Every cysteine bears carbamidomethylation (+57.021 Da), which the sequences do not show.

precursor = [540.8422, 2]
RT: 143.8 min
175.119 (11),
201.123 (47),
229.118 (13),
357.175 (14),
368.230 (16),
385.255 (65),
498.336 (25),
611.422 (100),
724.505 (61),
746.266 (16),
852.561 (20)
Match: VEQLLILPR
Posterior probability: 55%
Also possible: VQELLILPR (20%)
Ion assignments (top candidate): 175.119 (y1), 201.123 (a2), 229.118 (b2), 357.175 (b3), 368.230 (y3-NH3), 385.255 (y3), 498.336 (y4), 611.422 (y5), 724.505 (y6), 852.561 (y7)

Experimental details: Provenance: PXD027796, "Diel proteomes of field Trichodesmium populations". Experimental condition: organism: Trichodesmium; material: colonies of mixed morphology; setting: open ocean surface, subtropical Atlantic; extract: SDS protein extract, tryptic digest. Protease for the digest: trypsin. The measurements were made on Q Exactive HF.